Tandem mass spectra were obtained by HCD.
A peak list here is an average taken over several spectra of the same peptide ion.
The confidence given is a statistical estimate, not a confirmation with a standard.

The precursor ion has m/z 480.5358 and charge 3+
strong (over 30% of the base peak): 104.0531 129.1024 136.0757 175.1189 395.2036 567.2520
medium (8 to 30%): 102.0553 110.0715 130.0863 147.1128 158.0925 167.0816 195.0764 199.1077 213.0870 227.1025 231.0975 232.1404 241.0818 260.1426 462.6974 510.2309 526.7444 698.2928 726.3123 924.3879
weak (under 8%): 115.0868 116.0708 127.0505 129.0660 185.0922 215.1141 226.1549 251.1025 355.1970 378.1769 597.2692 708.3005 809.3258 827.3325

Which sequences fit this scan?
#1 E(pyro)EM(ox)KPEMGDYGR: almost certain, 99%

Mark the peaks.
mz,ion
175.1189,y1
232.1404,y2
395.2036,y3
510.2309,y4
567.2520,y5
698.2928,y6
827.3325,y7
924.3879,y8
462.6974,y8²⁺
526.7444,y9²⁺
241.0818,b2
158.0925,y1-NH3
215.1141,y2-NH3
378.1769,y3-NH3
809.3258,y7-H2O
213.0870,a2
199.1077,int. PE-CO
226.1549,int. KP
227.1025,int. PE
355.1970,int. KPE
102.0553,Imm-E
104.0531,Imm-M
136.0757,Imm-Y

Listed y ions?
y1, y2, y3, y4, y5, y6, y7, y8 and y9.

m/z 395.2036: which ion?
The identity of the m/z 395.2036 peak is y3: the last 3 residues (YGR), charge 1+.

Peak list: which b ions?
b2.

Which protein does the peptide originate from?
Uncharacterized oxidoreductase YhhX (yhhX, P46853), residues 289 to 300.